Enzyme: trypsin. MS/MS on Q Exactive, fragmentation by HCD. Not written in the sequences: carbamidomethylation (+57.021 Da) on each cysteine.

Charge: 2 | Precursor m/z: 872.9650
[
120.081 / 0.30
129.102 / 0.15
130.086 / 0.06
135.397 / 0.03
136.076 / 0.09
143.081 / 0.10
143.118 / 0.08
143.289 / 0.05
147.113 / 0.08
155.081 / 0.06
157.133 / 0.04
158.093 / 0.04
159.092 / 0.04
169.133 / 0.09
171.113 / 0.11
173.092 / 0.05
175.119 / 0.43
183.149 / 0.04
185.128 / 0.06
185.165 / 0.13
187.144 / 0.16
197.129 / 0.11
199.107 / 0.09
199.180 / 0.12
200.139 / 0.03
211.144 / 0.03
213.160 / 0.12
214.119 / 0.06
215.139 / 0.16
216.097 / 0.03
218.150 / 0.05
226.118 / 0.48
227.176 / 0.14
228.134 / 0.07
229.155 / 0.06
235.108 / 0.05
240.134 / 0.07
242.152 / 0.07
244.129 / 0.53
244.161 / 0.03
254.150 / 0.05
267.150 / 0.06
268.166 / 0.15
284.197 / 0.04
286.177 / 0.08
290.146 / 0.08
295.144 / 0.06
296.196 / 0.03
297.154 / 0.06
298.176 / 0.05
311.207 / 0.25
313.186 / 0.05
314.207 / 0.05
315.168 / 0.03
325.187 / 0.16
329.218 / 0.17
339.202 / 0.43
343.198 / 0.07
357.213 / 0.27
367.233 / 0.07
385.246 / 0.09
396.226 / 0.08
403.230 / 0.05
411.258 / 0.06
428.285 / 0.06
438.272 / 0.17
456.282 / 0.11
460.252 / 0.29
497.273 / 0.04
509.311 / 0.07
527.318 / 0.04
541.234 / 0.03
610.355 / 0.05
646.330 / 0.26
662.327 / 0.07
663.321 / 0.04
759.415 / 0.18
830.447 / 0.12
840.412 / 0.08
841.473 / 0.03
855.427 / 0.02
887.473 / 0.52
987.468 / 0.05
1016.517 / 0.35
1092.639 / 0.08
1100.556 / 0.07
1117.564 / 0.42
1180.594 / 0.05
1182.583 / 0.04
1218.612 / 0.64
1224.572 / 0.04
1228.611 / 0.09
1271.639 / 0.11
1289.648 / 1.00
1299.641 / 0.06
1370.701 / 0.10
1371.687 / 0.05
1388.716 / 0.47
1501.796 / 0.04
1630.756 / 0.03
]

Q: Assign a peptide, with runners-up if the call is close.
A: AATIVATTEGALWGLDR [near certain, 99%]

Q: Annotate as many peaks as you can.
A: b2+ (143.081) | int VA-CO (143.118) | int AT-H2O (155.081) | int AL-CO (157.133) | y1-NH3+ (158.093) | imm. W (159.092) | int VA (171.113) | int AT (173.092) | y1+ (175.119) | int AL (185.128) | int IV-CO (185.165) | int TI-CO (187.144) | int TI-H2O (197.129) | int IV (213.160) | int TI (215.139) | b3-H2O+ (226.118) | int GAL (242.152) | b3+ (244.129) | int ATI-H2O (268.166) | int IVA (284.197) | int ATI (286.177) | y2+ (290.146) | int TIV-H2O (296.196) | int TIV (314.207) | a4+ (329.218) | b4-H2O+ (339.202) | b4+ (357.213) | int ATIV (385.246) | y3+ (403.230) | a5+ (428.285) | b5-H2O+ (438.272) | b5+ (456.282) | y4+ (460.252) | b6-H2O+ (509.311) | b6+ (527.318) | b7-H2O+ (610.355) | y5+ (646.330) | y6+ (759.415) | y7+ (830.447) | y8+ (887.473) | y9+ (1016.517) | y10+ (1117.564) | y11+ (1218.612) | y12-H2O+ (1271.639) | y12+ (1289.648) | y13-H2O+ (1370.701) | y13-NH3+ (1371.687) | y13+ (1388.716) | y14+ (1501.796)

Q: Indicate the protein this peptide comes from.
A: cAMP-dependent protein kinase type II-alpha regulatory subunit (PRKAR2A, H0ZFR7), residues 214 to 230.